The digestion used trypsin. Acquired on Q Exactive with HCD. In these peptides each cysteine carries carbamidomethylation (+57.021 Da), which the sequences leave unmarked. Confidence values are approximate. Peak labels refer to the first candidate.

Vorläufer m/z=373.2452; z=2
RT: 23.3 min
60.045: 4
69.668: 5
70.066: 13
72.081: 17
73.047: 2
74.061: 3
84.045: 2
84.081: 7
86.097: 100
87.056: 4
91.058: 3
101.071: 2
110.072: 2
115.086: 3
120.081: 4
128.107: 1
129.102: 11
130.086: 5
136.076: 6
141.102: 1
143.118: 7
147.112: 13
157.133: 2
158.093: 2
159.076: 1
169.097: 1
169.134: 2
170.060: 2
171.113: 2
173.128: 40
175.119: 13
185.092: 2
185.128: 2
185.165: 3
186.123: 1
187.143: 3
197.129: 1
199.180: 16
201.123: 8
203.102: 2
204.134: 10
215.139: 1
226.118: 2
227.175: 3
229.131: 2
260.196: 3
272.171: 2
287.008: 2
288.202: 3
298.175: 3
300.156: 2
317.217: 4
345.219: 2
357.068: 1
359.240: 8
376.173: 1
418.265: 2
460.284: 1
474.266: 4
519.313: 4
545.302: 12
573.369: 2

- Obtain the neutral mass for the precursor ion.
  744.476 Da, which is the difference m/z − 1.00728 multiplied by 2.

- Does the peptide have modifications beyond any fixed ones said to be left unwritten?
  None to report.

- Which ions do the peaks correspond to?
  147.112	y1 +K
204.134	y2 +G
317.217	y3 +I
418.265	y4 +T
519.313	y5 +T
227.175	b2 +LL
129.102	y1-H2O
130.086	y1-NH3
186.123	y2-H2O
201.123	y4-NH3^2
199.180	a2
143.118	int(IG-CO)
171.113	int(IG)
185.092	int(TT-H2O)
187.143	int(LT-CO)
197.129	int(LT-H2O)
203.102	int(TT)
215.139	int(LT)
74.061	T immonium
84.081	K-NH3 immonium
86.097	L/I immonium

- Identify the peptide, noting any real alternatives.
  {"LLTTIGK": "very strong"}